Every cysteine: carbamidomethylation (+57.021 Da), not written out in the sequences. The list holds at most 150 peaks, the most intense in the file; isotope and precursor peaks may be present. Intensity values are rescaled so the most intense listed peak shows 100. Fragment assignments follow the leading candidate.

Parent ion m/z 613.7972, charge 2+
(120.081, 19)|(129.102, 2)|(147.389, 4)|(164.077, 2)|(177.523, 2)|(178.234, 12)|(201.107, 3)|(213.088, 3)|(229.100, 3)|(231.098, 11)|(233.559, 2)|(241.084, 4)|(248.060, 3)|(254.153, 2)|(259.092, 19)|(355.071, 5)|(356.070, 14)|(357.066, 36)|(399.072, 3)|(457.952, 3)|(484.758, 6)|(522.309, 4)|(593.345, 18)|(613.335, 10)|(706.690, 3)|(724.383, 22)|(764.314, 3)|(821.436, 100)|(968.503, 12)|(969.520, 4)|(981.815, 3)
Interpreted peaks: Imm-F = 120.081 | internal-PM-CO = 201.107 | internal-PM = 229.100 | a2 = 231.098 | b2-H2O = 241.084 | b2 = 259.092 | y8++ = 484.758 | y4 = 522.309 | y5 = 593.345 | y6 = 724.383 | y7 = 821.436 | y8 = 968.503
Assignment: EEFPMATVFR [confident]
Modifications: none | Molecular formula: C56H83N13O16S | Monoisotopic mass: 1225.5801 Da | Precursor error: -0.2 ppm | Intensity explained: 66% | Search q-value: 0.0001 | Organism: Trichoplusia ni

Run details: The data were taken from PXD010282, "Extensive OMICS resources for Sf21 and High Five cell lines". Species listed for the study: Spodoptera frugiperda and Trichoplusia ni. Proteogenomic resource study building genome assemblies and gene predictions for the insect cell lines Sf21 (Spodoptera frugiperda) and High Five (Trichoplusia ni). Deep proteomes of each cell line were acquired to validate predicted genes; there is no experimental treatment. Protease for the digest: trypsin. Processing: isotope clusters collapsed and converted to charge 1; other peaks left as measured.